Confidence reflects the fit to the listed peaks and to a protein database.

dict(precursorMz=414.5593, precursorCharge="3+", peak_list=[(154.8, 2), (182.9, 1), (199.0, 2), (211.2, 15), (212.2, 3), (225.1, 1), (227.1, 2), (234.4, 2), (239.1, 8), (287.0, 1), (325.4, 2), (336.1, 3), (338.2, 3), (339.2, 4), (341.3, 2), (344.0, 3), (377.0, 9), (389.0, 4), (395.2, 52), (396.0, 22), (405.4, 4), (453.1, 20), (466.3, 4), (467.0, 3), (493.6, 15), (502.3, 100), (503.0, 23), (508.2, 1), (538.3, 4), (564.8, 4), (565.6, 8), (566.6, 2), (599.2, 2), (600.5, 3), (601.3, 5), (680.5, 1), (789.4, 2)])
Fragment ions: 466.3 y3; 395.2 y6(2+); 502.3 y8(2+); 239.1 b2; 339.2 b6(2+); 389.0 b7(2+); 211.2 a2; 453.1 y7(2+) or b8(2+); 493.6 y8-H2O(2+) or y8-NH3(2+)
Peptide call: (+26.02)-LVVDSHVQYR
Certainty: 75%
Lower-ranked matches: other (prob. 25%)

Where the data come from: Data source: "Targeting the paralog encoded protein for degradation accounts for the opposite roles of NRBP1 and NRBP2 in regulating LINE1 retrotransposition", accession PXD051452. The specimen is from Homo sapiens. Digestion of the proteins employed trypsin. MS2 resolution: low (0.5 m/z tolerance).